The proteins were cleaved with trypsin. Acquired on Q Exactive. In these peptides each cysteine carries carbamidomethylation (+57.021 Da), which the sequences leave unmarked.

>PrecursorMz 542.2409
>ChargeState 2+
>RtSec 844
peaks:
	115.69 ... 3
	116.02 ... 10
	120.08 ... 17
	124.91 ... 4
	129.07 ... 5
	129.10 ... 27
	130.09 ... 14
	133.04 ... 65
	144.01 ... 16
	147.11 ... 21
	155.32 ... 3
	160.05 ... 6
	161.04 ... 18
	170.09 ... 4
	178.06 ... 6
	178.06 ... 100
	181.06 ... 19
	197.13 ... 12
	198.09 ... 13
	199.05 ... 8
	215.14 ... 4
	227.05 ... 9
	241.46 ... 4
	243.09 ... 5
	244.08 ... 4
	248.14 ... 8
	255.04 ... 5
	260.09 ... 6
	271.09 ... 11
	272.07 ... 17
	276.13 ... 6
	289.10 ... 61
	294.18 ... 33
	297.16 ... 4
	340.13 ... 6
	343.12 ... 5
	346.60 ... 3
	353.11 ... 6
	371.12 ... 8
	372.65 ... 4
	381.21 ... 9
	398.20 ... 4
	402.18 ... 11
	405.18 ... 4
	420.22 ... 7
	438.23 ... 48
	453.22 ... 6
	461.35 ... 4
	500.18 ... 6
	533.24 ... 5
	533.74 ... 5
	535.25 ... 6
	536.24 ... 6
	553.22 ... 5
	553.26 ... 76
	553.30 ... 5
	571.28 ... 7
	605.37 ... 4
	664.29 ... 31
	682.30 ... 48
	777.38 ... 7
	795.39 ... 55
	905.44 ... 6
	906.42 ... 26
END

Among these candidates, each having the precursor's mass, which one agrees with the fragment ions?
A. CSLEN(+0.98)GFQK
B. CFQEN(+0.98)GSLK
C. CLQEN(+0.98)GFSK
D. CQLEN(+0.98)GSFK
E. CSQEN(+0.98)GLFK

D, CQLEN(+0.98)GSFK. Tally of matched b and y ions: 1 for A, 1 for B, 6 for C, 10 for D and 2 for E.

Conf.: 0.99
Ions assigned: 147.11 -> y1; 294.18 -> y2; 381.21 -> y3; 438.23 -> y4; 553.26 -> y5; 682.30 -> y6; 795.39 -> y7; 398.20 -> y7++; 289.10 -> b2; 402.18 -> b3; 129.10 -> y1-H2O; 130.09 -> y1-NH3; 420.22 -> y4-H2O; 535.25 -> y5-H2O; 536.24 -> y5-NH3; 664.29 -> y6-H2O; 777.38 -> y7-H2O; 905.44 -> y8-H2O; 906.42 -> y8-NH3; 453.22 -> y8-H2O++; 271.09 -> b2-H2O; 272.07 -> b2-NH3; 133.04 -> a1; 533.24 -> precursor-H2O++; 260.09 -> N(+0.98)GS internal; 120.08 -> Imm-F